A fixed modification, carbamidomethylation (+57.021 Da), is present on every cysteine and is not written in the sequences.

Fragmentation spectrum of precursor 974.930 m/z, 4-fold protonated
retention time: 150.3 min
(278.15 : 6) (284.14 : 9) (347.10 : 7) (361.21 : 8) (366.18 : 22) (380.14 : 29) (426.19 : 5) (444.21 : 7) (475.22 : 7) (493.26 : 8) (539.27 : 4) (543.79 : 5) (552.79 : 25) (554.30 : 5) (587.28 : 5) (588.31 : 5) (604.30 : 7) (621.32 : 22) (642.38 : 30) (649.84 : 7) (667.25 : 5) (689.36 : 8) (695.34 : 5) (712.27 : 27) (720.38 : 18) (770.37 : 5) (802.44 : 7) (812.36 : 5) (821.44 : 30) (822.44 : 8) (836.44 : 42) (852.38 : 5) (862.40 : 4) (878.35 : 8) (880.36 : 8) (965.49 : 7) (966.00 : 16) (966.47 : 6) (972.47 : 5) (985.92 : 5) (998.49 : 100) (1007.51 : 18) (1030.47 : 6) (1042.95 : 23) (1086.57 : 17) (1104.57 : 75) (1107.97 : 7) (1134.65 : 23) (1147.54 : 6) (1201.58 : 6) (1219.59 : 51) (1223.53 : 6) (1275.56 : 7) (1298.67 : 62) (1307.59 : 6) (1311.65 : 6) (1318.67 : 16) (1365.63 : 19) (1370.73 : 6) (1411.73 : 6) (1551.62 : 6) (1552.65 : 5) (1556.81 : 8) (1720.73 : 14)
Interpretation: ADCPPGNPAPTSNHGPDATEAEEDFVDPWTVQTSSAK with an M+1 precursor [favoured]; alternatively ADCPPGNPAPTSN(deam)HGPDATEAEEDFVDPWTVQTSSAK [outside chance]
The 1 Da shift has two readings: isotope or deamidation.
Source protein: Tryptophan--tRNA ligase, cytoplasmic (WARS1, P23381); Species: Homo sapiens
Peak labels (top candidate): {"1104.57": "y10", "1219.59": "y11", "821.44": "y8", "712.27": "b7", "552.79": "y10^2", "621.32": "y6", "366.18": "internal-PPGN", "1007.51": "y9", "720.38": "y7", "1086.57": "y10-H2O", "1318.67": "y12", "880.36": "b9", "493.26": "y5", "604.30": "y6-NH3", "347.10": "b3", "1275.56": "y36^3", "1201.58": "y11-H2O", "1552.65": "b16-H2O", "543.79": "y10-H2O^2"}

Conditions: Species of origin: Homo sapiens. The sample: material: colon mucosa biopsy (sigmoid); clinical group: healthy control; method: nanoLC C18, Q Exactive Plus, positive DDA, label-free. Enzymatic digestion was performed using trypsin. The fragments were produced by HCD.